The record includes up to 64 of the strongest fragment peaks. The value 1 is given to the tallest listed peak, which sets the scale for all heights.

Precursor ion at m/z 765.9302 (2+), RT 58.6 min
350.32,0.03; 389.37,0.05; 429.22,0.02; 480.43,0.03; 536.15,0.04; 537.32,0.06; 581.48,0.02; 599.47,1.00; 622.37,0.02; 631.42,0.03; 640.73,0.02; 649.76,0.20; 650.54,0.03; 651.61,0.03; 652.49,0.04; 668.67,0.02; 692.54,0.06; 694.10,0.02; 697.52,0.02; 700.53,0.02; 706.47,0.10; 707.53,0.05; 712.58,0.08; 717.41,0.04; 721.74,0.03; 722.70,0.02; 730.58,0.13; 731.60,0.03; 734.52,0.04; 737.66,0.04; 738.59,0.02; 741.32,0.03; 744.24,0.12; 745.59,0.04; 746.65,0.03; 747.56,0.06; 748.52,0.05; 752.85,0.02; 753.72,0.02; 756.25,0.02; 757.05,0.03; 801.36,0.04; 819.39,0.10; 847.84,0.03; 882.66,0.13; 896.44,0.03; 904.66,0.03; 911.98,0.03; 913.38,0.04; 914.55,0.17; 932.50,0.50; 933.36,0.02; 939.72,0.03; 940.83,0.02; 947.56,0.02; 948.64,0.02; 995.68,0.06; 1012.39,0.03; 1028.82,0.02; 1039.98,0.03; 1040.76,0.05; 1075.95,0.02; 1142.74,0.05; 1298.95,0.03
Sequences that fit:
1) FADSDLIGLPIRIT [firm]
Precursor error: +0.3 ppm | Explained intensity: 64% | Bond coverage: 7 of 13 | Specificity: one end was not made by the enzyme | Stretches of unproven order: F1-D5, I7-G8, P10-I11
Matched peaks:
350.32,0.03 <none>; 389.37,0.05 <y3>; 429.22,0.02 <none>; 480.43,0.03 <none>; 536.15,0.04 <b5>; 537.32,0.06 <none>; 581.48,0.02 <y5-H2O>; 599.47,1.00 <y5>; 622.37,0.02 <none>; 631.42,0.03 <b6-H2O>; 640.73,0.02 <none>; 649.76,0.20 <b12(2+) or b6>; 650.54,0.03 <none>; 651.61,0.03 <none>; 652.49,0.04 <none>; 668.67,0.02 <none>; 692.54,0.06 <none>; 694.10,0.02 <none>; 697.52,0.02 <none>; 700.53,0.02 <none>; 706.47,0.10 <b13(2+)>; 707.53,0.05 <none>; 712.58,0.08 <y6>; 717.41,0.04 <none>; 721.74,0.03 <none>; 722.70,0.02 <none>; 730.58,0.13 <none>; 731.60,0.03 <none>; 734.52,0.04 <none>; 737.66,0.04 <none>; 738.59,0.02 <none>; 741.32,0.03 <none>; 744.24,0.12 <b7-H2O>; 745.59,0.04 <none>; 746.65,0.03 <none>; 747.56,0.06 <none>; 748.52,0.05 <none>; 752.85,0.02 <none>; 753.72,0.02 <none>; 756.25,0.02 <none>; 757.05,0.03 <none>; 801.36,0.04 <b8-H2O>; 819.39,0.10 <b8>; 847.84,0.03 <none>; 882.66,0.13 <y8>; 896.44,0.03 <none>; 904.66,0.03 <none>; 911.98,0.03 <none>; 913.38,0.04 <none>; 914.55,0.17 <b9-H2O>; 932.50,0.50 <b9>; 933.36,0.02 <b9 M+1>; 939.72,0.03 <none>; 940.83,0.02 <none>; 947.56,0.02 <none>; 948.64,0.02 <none>; 995.68,0.06 <y9>; 1012.39,0.03 <none>; 1028.82,0.02 <none>; 1039.98,0.03 <none>; 1040.76,0.05 <none>; 1075.95,0.02 <none>; 1142.74,0.05 <b11>; 1298.95,0.03 <b12>

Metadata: Sample species: Bacillus subtilis subsp. subtilis str. 168. Experimental condition: strain: 168 trp+; material: cells (intracellular proteins); extract: Lys-C digest; method: LTQ Orbitrap Elite, CID. The technique used to fragment the peptides was CID. The fragment scans are low resolution (about ±0.5 m/z).